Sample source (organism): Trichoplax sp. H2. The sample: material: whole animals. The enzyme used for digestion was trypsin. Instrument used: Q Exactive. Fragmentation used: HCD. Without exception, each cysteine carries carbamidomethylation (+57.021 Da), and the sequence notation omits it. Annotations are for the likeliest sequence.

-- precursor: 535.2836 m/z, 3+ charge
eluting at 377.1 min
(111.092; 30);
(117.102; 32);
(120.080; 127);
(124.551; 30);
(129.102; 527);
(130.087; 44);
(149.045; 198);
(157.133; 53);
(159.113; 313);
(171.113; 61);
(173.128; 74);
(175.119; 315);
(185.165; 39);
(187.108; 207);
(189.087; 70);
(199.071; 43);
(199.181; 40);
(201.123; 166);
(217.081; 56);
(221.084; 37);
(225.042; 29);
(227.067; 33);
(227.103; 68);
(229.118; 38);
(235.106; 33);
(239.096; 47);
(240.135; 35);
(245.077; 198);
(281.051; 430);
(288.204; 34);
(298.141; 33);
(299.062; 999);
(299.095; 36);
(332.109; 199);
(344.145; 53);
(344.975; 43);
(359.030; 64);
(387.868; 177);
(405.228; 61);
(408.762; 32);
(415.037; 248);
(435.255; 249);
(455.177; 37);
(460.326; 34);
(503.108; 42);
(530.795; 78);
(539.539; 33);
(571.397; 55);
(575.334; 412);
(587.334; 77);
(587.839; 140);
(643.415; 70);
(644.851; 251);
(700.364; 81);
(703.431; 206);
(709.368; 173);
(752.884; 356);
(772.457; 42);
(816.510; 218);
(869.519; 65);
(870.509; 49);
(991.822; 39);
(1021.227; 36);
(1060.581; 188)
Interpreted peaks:
ion	m/z
y1	175.119
y3	405.228
y5	575.334
y6	703.431
y7	816.510
y7++	408.762
y9	1060.581
y9++	530.795
y10++	587.334
y11++	644.851
y12++	709.368
y13++	752.884
b2	187.108
y12-H2O++	700.364
b3-H2O	298.141
a2	159.113
int SED	332.109
int DLD	344.145
Ranking:
1. VSEDLDELKGIMVR (0.99)
Monoisotopic mass: 1602.8287 Da
Precursor error: +0.2 ppm
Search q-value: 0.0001
Neutral mass: 1602.829 Da
Residues the ladder does not order: D6-E7, G10-I11, M12-V13